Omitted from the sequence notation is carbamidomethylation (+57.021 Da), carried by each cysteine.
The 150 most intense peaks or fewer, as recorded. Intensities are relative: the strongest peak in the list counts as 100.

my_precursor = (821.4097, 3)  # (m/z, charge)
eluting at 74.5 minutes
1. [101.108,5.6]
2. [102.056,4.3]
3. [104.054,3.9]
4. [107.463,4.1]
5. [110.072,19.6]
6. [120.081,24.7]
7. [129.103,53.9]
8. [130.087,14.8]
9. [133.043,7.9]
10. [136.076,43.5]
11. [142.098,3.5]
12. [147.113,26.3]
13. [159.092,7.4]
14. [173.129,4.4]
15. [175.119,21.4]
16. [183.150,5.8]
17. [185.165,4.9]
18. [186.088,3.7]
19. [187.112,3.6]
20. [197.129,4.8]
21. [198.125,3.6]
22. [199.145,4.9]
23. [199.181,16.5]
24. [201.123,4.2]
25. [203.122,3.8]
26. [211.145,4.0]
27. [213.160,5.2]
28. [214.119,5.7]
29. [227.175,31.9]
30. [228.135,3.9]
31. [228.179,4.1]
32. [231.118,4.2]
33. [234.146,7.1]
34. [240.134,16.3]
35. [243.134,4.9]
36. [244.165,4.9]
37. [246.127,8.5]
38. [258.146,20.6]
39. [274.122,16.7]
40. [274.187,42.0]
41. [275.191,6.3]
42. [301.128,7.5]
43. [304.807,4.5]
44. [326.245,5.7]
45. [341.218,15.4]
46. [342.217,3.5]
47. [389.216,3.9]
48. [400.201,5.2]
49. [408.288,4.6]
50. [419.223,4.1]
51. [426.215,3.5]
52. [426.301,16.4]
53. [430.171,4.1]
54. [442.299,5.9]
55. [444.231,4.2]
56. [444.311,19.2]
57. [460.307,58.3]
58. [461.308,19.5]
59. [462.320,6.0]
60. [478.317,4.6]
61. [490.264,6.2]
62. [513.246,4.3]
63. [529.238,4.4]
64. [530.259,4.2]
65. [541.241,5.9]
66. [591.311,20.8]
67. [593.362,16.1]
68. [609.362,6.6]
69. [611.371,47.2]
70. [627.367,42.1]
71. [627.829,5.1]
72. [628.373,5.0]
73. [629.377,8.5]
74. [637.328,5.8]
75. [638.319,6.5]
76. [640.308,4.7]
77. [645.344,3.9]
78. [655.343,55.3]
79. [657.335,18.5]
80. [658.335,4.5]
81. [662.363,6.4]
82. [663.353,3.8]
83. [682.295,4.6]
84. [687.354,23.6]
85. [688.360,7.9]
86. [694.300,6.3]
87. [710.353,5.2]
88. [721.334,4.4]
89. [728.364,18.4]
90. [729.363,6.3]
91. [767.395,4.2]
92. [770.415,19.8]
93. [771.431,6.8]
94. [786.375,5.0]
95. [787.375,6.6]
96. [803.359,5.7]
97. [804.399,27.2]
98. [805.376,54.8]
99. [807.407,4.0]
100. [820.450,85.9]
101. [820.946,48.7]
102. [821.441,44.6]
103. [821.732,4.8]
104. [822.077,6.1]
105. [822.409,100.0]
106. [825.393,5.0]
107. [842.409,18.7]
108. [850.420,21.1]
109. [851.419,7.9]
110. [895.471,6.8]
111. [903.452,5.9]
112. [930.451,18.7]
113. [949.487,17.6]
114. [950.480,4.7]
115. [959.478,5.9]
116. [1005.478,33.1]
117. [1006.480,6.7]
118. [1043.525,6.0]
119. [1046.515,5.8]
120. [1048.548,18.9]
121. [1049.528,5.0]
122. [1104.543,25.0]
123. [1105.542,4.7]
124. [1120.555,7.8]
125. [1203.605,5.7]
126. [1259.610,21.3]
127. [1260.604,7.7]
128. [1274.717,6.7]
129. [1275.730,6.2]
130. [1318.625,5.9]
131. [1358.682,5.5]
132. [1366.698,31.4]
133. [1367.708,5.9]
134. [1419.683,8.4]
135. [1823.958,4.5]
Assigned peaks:
| m/z | ion |
|---|---|
| 147.113 | y1 |
| 234.146 | y2 |
| 419.223 | y4 |
| 490.264 | y5 |
| 591.311 | y6 |
| 728.364 | y7 |
| 842.409 | y8 |
| 1005.478 | y9 |
| 1104.543 | y10 |
| 1203.605 | y11 |
| 1318.625 | y12 |
| 1419.683 | y13 |
| 710.353 | y13^2 |
| 903.452 | y16^2 |
| 258.146 | b2 |
| 444.231 | b3 |
| 657.335 | b5 |
| 770.415 | b6 |
| 930.451 | b7 |
| 1043.525 | b8 |
| 1259.610 | b10 |
| 1358.682 | b11 |
| 129.103 | y1-18 |
| 130.087 | y1-17 |
| 825.393 | y8-17 |
| 240.134 | b2-18 |
| 426.215 | b3-18 |
| 541.241 | b4-17 |
| 640.308 | b5-17 |
| 101.108 | a1 |
| 400.201 | int(WNV) |
| 430.171 | int(EWN) |
| 529.238 | int(EWNV) |
| 102.056 | Imm-E |
| 110.072 | Imm-H |
| 133.043 | Imm-C(cam) |
| 136.076 | Imm-Y |
| 159.092 | Imm-W |
| 658.335 | b5 M+1 |
| 729.363 | y7 M+1 |
| 1006.480 | y9 M+1 |
| 1105.542 | y10 M+1 |
| 1260.604 | b10 M+1 |
Sequences that fit:
- KEWNVICITDVVYNHTAANSK [confident]
Modified residues: only the fixed ones; Formula: C108H168N30O34S; Calculated monoisotopic mass: 2461.2060 Da; Mass error: +0.5 ppm; Species: Homo sapiens

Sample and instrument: In terms of species, the sample is from Homo sapiens. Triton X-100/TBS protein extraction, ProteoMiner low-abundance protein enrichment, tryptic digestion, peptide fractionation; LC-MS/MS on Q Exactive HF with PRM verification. Recorded for this sample: material: liver tissue; method: LC-MS/MS, Q Exactive HF. Digestion enzyme: trypsin. Note that fragmentation was by HCD.